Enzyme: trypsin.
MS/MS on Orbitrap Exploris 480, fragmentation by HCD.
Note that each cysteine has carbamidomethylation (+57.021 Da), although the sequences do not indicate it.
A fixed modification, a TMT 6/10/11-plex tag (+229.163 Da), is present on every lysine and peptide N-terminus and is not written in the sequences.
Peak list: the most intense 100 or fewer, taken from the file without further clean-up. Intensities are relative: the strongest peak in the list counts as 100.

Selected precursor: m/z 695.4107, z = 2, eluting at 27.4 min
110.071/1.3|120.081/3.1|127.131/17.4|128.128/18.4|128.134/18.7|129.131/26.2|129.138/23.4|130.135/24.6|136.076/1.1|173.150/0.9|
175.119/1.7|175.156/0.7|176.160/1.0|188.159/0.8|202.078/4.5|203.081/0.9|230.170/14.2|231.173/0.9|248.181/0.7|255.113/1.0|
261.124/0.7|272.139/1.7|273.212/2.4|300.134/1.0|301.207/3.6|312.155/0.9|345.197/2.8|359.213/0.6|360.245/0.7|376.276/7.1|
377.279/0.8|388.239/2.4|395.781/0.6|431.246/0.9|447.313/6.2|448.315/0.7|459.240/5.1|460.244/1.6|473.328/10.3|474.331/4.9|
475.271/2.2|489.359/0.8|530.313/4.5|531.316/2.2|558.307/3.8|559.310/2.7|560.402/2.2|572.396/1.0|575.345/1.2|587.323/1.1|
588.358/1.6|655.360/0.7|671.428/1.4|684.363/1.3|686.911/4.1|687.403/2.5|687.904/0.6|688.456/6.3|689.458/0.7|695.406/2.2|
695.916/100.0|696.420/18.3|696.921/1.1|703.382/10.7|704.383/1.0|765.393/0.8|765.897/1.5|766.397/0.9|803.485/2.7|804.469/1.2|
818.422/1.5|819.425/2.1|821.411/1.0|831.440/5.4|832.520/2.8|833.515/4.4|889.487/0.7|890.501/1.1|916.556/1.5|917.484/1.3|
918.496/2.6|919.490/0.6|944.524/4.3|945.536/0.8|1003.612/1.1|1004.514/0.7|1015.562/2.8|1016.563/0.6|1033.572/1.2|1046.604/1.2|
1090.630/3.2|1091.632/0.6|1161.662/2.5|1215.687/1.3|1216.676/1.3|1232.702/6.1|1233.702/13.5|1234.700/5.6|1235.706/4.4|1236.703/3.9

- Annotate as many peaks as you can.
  {"129.131": "reporter", "130.135": "reporter", "129.138": "reporter", "128.134": "reporter", "128.128": "reporter", "127.131": "reporter", "230.170": "cleaved tag", "473.328": "y2", "376.276": "y1", "459.240": "b2", "474.331": "y2 M+1", "530.313": "a3", "558.307": "b3", "832.520": "y5", "345.197": "b1", "559.310": "b3 M+1", "531.316": "a3 M+1", "695.406": "prec++", "460.244": "b2 M+1", "818.422": "b5", "917.484": "b6", "136.076": "Imm-Y", "572.396": "y3", "431.246": "a2", "231.173": "cleaved tag M+1", "377.279": "y1 M+1", "655.360": "b4"}

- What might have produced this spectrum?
  DNVPYVPK [almost certain, 99%]
Likely also present: ASSLDQIAK/2 at m/z 695.92, with b2 388.239, y2 447.313, b3 475.271, b4 588.358, y4 688.456, b5 703.382, y5 803.485, b6 831.440, b7 944.524, b8 1015.562, y8 1090.630